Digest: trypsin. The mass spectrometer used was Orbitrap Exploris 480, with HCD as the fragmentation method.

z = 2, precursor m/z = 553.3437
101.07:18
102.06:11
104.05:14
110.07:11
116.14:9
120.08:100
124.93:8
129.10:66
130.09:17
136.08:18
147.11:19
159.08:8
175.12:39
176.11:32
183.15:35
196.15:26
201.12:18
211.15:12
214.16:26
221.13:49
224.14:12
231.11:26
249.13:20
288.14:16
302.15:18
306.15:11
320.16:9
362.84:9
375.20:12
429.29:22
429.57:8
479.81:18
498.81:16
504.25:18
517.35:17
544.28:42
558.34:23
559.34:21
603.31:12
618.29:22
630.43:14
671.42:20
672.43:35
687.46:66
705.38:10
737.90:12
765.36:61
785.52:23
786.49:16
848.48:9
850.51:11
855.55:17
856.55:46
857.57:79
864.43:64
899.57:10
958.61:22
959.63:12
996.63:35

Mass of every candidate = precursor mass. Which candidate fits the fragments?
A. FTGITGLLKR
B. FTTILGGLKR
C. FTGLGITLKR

The answer is C. For the b and y ions, the match counts are 8 for A, 6 for B and 10 for C.

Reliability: 0.99
Ion assignments: imm(F) at 120.08; y8 at 857.57; y6 at 687.46; a2 at 221.13; y1 at 175.12; b2-H2O at 231.11; y9 at 958.61; y8++ at 429.29; b2 at 249.13; y9++ at 479.81; y4 at 517.35; b3-H2O at 288.14; y5 at 630.43; b3 at 306.15